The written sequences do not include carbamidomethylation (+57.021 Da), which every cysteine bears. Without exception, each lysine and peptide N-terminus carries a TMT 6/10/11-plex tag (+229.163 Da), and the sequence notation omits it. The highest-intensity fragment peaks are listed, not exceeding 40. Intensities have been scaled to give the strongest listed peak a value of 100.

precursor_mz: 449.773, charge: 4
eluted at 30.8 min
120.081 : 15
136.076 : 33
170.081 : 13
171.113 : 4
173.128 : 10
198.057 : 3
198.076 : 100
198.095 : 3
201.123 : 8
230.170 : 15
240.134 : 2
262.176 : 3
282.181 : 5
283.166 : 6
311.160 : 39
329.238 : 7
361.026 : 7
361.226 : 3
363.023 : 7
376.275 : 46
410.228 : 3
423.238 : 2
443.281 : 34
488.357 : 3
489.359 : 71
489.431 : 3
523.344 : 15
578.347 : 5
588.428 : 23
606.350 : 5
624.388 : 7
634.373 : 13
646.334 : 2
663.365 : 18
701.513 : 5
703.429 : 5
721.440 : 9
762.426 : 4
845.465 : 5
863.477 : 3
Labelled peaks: {"F immonium": 120.08, "Y immonium": 136.08, "intact tag": 230.17, "y2²⁺": 262.18, "b1": 329.24, "y4²⁺": 361.23, "y1": 376.28, "b2": 443.28, "y2": 523.34, "a3": 578.35, "b3": 606.35, "y3": 624.39, "b4-NH3": 646.33, "b4": 663.37, "y4-H2O": 703.43, "y4": 721.44, "b5": 762.43, "b6-H2O": 845.47, "b6": 863.48}
Top candidate: VNYGVTVLPTFK
Conf.: 99%
Formula: C80[13C]8H140N16[15N]2O21 | Calculated mass: 1795.0650 Da | Explained intensity: 41% | Bonds covered: 10 of 11 | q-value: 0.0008 | From protein: Maltose/maltodextrin-binding periplasmic protein (malE, P0AEX9) | Organism: Escherichia coli | Measured neutral mass: 1795.063 Da | Order not shown by the fragments: V7-L8

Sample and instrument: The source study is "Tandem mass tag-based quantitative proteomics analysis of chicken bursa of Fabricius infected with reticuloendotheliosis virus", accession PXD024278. The sample analysed here came from Gallus gallus. Digestion protease: trypsin. These are HCD spectra acquired on Q Exactive Plus.